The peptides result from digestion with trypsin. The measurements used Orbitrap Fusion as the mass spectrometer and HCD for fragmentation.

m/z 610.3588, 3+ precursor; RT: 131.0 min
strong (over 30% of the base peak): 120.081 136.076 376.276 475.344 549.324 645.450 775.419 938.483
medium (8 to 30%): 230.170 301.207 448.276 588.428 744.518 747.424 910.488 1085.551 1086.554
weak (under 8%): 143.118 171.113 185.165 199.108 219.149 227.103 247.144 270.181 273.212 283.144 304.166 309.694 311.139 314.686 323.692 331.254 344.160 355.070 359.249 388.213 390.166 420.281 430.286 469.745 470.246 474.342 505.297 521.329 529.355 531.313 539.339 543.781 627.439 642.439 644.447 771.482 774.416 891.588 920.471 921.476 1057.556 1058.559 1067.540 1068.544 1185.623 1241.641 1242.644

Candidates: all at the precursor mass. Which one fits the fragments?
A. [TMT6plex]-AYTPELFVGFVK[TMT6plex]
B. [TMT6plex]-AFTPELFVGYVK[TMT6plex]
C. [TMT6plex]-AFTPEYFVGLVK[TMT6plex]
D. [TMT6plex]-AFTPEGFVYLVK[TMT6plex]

Selected: C, [TMT6plex]-AFTPEYFVGLVK[TMT6plex]. b and y ions with a match: 3 for A, 6 for B, 13 for C and 8 for D.

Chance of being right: 99%
Annotated peaks:
| m/z | ion |
|---|---|
| 120.081 | imm. F |
| 136.076 | imm. Y |
| 143.118 | internal GL-CO |
| 171.113 | internal GL |
| 199.108 | internal TP |
| 219.149 | internal FV-CO |
| 227.103 | internal PE |
| 230.170 | intact tag |
| 247.144 | internal FV |
| 270.181 | internal VGL |
| 273.212 | a1 |
| 283.144 | internal YF-CO |
| 301.207 | b1 |
| 304.166 | internal FVG |
| 311.139 | internal YF |
| 359.249 | y1-NH3 |
| 376.276 | y1 |
| 390.166 | internal PEY |
| 420.281 | a2 |
| 448.276 | b2 |
| 475.344 | y2 |
| 521.329 | a3 |
| 531.313 | b3-H2O |
| 549.324 | b3 |
| 588.428 | y3 |
| 627.439 | y4-H2O |
| 645.450 | y4 |
| 744.518 | y5 |
| 747.424 | a5 |
| 775.419 | b5 |
| 891.588 | y6 |
| 910.488 | a6 |
| 920.471 | b6-H2O |
| 921.476 | b6-H2O iso1 |
| 938.483 | b6 |
| 1057.556 | a7 |
| 1058.559 | a7 iso1 |
| 1067.540 | b7-H2O |
| 1085.551 | b7 |
| 1086.554 | b7 iso1 |
| 1241.641 | b9 |